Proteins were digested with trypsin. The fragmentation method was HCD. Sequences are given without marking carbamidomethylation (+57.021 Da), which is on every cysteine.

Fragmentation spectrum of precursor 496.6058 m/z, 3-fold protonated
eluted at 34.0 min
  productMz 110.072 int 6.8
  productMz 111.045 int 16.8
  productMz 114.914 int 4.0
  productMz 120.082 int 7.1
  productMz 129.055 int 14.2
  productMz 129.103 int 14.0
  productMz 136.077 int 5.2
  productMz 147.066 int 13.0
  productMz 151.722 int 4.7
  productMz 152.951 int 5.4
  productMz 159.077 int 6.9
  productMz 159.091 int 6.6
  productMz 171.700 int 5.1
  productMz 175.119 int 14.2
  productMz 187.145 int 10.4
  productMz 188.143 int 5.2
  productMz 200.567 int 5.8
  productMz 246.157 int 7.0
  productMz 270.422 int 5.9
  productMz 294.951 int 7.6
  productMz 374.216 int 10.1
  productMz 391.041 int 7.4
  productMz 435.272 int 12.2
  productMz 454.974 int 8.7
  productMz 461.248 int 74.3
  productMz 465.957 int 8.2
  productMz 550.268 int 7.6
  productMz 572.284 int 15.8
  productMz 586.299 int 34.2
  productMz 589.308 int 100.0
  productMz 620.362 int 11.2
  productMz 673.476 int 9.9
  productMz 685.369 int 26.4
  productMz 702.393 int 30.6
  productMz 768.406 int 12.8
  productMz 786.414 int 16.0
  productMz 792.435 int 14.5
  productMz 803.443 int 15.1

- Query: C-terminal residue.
  Arginine, written R.

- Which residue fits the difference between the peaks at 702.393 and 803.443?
  Taking the difference yields 101.050, in agreement with threonine (T), residue mass 101.048.

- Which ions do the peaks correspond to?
  W immonium at 159.091, y1 at 175.119, y2 at 246.157, y3 at 374.216, y4 at 461.248, y5-NH3 at 572.284, b5 at 586.299, y5 at 589.308, b6 at 685.369, y6 at 702.393, b7-H2O at 768.406, b7 at 786.414, y7 at 803.443

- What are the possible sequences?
  KEWAAVTLQSQAR (99%)

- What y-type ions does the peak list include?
  y1, y2, y3, y4, y5, y6 and y7.

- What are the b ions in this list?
  b5, b6 and b7.